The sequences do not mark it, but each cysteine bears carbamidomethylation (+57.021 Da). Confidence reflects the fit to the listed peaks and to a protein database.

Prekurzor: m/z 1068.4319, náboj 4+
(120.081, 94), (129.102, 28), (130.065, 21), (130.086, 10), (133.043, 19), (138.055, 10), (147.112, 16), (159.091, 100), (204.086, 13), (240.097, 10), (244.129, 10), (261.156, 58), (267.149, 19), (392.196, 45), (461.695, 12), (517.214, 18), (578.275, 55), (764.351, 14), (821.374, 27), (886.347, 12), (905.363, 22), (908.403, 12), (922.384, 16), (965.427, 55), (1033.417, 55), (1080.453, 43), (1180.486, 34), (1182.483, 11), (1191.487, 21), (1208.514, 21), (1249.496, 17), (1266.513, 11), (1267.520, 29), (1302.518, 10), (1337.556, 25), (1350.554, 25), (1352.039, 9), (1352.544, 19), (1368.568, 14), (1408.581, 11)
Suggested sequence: FFTSHNGMQ(-nh3)FSTWDNDNDKFEGNCAEQDGSGWWMNK - 60%; alternatively FFTSHN(-nh3)GMQFSTWDNDNDKFEGNCAEQDGSGWWMNK - 15%
These differ only in where the modification sits.
Neutral mass: 4269.698 Da
Peak annotations under the best match: immonium F 120.08, y1-H2O 129.10, y1-NH3 130.09, immonium C(cam) 133.04, y1 147.11, immonium W 159.09, y2-NH3 244.13, y2 261.16, a2 267.15, y3 392.20, b8 2+ 461.70, b9 2+ 517.21, y4 578.28, y5 764.35, y6 821.37, b8-NH3 905.36, y7 908.40, b8 922.38, y8 965.43, b9 1033.42, y9 1080.45, b10 1180.49, y10-NH3 1191.49, y10 1208.51, b11-H2O 1249.50, b21 2+ 1266.51, b11 1267.52, y11 1337.56, b12-H2O 1350.55, b23 2+ 1352.04, b23 2+ 13C 1352.54, b12 1368.57, y12 1408.58

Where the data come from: The analysed material came from Homo sapiens. Experimental condition: material: L-PRF conditioned medium; extract: conditioned medium, 3 kDa ultrafiltration. Cleavage enzyme: trypsin. Setup: LTQ Orbitrap Elite, HCD.